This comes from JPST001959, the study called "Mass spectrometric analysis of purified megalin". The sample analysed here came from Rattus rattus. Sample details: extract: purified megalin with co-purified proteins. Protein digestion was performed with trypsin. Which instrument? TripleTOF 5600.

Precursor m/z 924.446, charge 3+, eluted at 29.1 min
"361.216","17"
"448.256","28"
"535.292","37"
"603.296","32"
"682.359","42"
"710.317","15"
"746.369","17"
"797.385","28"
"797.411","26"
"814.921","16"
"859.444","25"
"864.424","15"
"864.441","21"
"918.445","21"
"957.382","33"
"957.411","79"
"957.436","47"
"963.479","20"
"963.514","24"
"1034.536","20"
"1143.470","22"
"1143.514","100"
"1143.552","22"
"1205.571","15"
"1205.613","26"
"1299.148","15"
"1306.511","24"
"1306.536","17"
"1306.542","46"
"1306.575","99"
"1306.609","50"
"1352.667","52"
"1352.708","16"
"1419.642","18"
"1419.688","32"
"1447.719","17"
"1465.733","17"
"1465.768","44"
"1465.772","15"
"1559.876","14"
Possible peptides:
#1 NVLHADVDVANGFIYWC[Carbamidomethyl]DFSSSVR 99%
Modified residues: carbamidomethylation on C17
Molecular formula: C124H179N33O38S
Calculated mass: 2770.2809 Da
Share of listed intensity explained: 45%
Bond coverage: 13 of 23
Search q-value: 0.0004
Annotation: y3 361.22 | y4 448.26 | y6 682.36 | y7 797.39 | y8 957.41 | y9 1143.47 | y10 1306.54 | y11 1419.64 | y11++ 710.32 | b5 535.29 | b8 864.42 | b9 963.48 | b10 1034.54 | b12 1205.57 | b12++ 603.30 | b13 1352.67 | b14 1465.73 | b15++ 814.92 | b14-H2O 1447.72 | precursor-H2O+++ 918.45